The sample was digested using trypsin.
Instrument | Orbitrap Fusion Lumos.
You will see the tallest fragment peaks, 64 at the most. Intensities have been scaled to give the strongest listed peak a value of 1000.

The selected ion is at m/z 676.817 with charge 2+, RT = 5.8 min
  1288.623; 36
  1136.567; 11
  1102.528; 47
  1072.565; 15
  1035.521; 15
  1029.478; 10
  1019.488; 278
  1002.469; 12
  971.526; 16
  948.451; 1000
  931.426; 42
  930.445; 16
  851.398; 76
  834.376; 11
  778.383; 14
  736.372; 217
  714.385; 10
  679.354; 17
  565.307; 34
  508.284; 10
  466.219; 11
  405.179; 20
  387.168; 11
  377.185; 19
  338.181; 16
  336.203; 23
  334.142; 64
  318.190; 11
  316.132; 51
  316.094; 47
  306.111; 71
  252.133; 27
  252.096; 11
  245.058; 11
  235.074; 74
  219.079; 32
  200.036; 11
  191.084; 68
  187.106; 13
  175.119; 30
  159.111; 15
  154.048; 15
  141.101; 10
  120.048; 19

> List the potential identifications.
VSM[+15.9949]APDGNGGLYR - high

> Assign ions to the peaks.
{"175.119": "y1", "338.181": "y2", "508.284": "y4", "565.307": "y5", "679.354": "y6", "736.372": "y7", "851.398": "y8", "948.451": "y9", "1019.488": "y10", "187.106": "b2", "334.142": "b3", "405.179": "b4", "834.376": "y8-NH3", "930.445": "y9-H2O", "931.426": "y9-NH3", "466.219": "y9-NH3++", "1002.469": "y10-NH3", "1102.528": "y11-CH4SO", "316.132": "b3-H2O", "387.168": "b4-H2O", "159.111": "a2", "377.185": "a4", "191.084": "int(M[+15.9949]A-CO)", "219.079": "int(M[+15.9949]A)", "235.074": "int(SM[+15.9949])", "306.111": "int(SM[+15.9949]A)"}

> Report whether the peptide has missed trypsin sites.
None were missed.

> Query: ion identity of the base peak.
The peak at m/z 948.451 is y9: the last 9 residues (PDGNGGLYR), charge 1+.

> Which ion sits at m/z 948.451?
It is y9 at m/z 948.451: the last 9 residues (PDGNGGLYR), charge 1+.

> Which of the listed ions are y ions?
y1, y2, y4, y5, y6, y7, y8, y9 and y10.